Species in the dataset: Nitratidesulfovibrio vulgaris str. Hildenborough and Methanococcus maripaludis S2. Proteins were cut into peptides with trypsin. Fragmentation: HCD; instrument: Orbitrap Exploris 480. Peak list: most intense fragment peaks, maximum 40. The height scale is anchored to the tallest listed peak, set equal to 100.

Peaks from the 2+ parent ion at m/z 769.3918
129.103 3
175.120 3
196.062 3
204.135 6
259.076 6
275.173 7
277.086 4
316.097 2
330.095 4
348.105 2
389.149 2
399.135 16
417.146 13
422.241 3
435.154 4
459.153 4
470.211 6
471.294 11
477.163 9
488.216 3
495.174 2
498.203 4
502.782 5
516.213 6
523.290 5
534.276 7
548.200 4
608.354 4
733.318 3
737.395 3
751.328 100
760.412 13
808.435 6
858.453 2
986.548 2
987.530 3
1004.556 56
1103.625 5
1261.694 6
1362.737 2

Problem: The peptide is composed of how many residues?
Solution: 14 amino acid residues.

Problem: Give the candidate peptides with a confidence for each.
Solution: {"EM[Oxidation]GTVPVAEHPLNK": "near certain"}

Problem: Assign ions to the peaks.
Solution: 1004.56 y9, 417.15 b4-H2O, 471.29 y4, 1261.69 y12, 516.21 b5-H2O, 808.44 y7, 259.08 b2-H2O, 1103.63 y10, 502.78 y9++, 608.35 y5, 277.09 b2, 435.15 b4, 987.53 y9-NH3, 737.40 y6, 129.10 y1-H2O, 316.10 b3-H2O, 986.55 y9-H2O